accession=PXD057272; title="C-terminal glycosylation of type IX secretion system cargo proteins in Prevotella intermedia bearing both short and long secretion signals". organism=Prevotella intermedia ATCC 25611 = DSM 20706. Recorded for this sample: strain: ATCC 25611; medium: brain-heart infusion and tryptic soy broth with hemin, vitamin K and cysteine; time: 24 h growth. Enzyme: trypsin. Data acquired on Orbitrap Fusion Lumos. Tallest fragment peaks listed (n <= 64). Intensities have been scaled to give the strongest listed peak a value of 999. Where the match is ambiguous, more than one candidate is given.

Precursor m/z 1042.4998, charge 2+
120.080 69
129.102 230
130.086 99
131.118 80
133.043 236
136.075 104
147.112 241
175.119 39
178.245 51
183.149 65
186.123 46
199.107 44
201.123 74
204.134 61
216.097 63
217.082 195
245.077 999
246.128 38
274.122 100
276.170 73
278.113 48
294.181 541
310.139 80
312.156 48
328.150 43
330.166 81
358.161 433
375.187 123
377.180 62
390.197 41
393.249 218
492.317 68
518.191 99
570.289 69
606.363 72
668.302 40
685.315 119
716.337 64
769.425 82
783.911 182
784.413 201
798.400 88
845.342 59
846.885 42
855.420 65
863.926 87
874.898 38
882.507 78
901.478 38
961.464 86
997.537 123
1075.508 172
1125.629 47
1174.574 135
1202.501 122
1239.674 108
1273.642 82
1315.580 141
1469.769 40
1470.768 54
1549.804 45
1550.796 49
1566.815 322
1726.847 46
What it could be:
#1 DELC[Carbamidomethyl]PTENKDIYNVVFK - 99%
PTMs: carbamidomethylation on C4
Chemical formula: C92H142N22O31S
Error: -3.9 ppm
Matched intensity: 80%
Bond coverage: 14 of 16
Organism: Prevotella intermedia
Neutral mass: 2082.985 Da
Residues the ladder does not order: D1-E2, T6-E7
Peak labels:
immonium F 120.08
y1-18 129.10
y1-17 130.09
immonium C(cam) 133.04
immonium Y 136.08
y1 147.11
PT internal 199.11
a2 217.08
b2 245.08
LC[Carbamidomethyl]-28 internal 246.13
LC[Carbamidomethyl] internal 274.12
y2-18 276.17
YN internal 278.11
y2 294.18
PTE-18 internal 310.14
PTE internal 328.15
a3 330.17
b3 358.16
YNV internal 377.18
y3 393.25
y4 492.32
b4 518.19
PTENK internal 570.29
y5 606.36
PTENKD internal 685.32
y6 769.43
y13^2+ 783.91
y13^2+ 13C 784.41
b7 845.34
y14-17^2+ 855.42
y14^2+ 863.93
y7 882.51
y8 997.54
y9 1125.63
b10 1202.50
y10 1239.67
b11 1315.58
y12 1469.77
y12 13C 1470.77
y13 1566.82
y14 1726.85